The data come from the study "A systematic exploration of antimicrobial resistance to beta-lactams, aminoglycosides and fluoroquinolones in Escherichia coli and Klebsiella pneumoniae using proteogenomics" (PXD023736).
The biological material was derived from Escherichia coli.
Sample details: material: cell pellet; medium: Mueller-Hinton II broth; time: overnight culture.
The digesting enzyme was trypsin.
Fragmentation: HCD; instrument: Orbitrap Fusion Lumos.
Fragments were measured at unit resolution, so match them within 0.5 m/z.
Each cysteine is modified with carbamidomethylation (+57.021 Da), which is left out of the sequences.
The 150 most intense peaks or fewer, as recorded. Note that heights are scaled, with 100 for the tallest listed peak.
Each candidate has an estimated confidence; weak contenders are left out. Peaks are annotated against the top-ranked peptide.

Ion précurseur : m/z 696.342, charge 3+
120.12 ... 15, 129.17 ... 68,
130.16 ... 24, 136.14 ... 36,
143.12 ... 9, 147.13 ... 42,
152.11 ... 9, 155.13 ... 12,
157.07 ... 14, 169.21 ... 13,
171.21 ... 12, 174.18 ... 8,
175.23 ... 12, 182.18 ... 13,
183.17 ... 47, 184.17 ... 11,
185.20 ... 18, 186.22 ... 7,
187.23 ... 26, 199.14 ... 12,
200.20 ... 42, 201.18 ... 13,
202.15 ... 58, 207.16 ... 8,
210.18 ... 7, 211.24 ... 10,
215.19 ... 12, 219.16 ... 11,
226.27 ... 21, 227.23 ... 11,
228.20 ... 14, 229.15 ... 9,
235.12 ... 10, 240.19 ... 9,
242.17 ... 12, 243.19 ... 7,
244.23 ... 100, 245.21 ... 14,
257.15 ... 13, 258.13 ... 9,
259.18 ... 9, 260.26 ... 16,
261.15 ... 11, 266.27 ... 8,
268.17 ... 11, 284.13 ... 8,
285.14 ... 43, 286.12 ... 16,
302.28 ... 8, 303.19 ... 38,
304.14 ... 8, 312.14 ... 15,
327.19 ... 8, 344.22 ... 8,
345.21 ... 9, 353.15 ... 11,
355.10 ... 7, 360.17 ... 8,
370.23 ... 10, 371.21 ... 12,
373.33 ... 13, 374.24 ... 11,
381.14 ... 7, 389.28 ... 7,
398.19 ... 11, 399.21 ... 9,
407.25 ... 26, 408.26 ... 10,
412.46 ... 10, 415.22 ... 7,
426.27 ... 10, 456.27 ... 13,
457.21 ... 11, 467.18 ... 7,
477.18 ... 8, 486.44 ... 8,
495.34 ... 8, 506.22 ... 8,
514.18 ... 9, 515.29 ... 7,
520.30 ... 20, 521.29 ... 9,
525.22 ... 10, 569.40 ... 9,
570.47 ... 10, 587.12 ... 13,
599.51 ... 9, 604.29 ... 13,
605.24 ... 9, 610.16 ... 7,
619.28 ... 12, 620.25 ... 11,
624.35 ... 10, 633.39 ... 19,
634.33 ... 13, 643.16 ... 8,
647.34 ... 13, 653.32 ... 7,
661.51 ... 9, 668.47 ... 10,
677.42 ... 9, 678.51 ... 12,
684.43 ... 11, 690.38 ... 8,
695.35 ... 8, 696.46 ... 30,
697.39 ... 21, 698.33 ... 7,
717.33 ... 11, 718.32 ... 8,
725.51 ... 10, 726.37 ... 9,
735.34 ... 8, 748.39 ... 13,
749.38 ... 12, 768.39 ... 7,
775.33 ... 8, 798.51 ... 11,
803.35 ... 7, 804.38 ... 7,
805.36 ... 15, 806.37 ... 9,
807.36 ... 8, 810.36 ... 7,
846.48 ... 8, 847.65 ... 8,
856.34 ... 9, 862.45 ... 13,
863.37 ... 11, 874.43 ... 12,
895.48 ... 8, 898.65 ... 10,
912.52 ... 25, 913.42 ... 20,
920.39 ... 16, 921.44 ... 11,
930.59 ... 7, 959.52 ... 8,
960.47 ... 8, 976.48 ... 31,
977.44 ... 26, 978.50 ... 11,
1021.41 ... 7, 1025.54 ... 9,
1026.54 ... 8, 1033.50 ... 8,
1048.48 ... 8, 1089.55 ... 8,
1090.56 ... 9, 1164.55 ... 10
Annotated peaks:
mz,ion
120.12,immonium F
129.17,y(1)-H2O
136.14,immonium Y
147.13,y(1)
200.20,a(2)
210.18,b(2)-H2O
228.20,b(2)
244.23,y(2)
389.28,y(3)-H2O
407.25,y(3)
408.26,y(3) 13C
506.22,y(4)
520.30,b(9)++
619.28,y(5)
677.42,b(12)++
803.35,b(7)-H2O
804.38,b(7)-NH3
805.36,y(7)
806.37,y(7) 13C
920.39,y(8)
921.44,y(8) 13C
930.59,y(16)++
1021.41,b(9)-H2O
1048.48,y(9)
Candidate: QVTSM[Oxidation]EEAFKDADIVYPK
Match confidence: 98%
Modifications: oxidation on M5
Calculated mass: 2085.9929 Da
Intensity explained: 25%
Bond coverage: 10 of 17
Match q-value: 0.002
Precursor neutral mass: 2086.004 Da